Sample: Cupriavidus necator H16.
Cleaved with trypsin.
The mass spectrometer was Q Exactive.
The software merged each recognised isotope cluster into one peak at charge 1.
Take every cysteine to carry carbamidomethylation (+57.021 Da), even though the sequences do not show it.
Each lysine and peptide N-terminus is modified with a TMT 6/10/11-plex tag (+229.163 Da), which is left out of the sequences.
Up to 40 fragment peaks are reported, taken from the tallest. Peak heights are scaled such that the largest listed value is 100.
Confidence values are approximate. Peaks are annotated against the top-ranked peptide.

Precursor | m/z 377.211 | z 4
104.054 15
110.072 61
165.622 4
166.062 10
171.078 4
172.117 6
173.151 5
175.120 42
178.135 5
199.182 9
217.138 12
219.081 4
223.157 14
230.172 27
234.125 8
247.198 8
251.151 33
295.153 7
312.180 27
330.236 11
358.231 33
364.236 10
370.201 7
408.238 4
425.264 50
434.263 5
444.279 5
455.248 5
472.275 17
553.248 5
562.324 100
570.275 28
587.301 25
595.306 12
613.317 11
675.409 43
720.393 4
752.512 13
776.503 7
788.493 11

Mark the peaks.
imm M at 104.05 | imm H at 110.07 | y1 at 175.12 | int. LH-CO at 223.16 | intact tag at 230.17 | int. LH at 251.15 | y2-NH3 at 295.15 | y2 at 312.18 | a1 at 330.24 | b1 at 358.23 | int. ILH at 364.24 | y3-NH3 at 408.24 | y3 at 425.26 | a2 at 444.28 | b2-NH3 at 455.25 | b2 at 472.28 | y4 at 562.32 | b3-NH3 at 570.28 | b3 at 587.30 | y5 at 675.41 | y6 at 788.49

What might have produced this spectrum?
QNDMILHLHR
Confidence: confident
Other candidates: none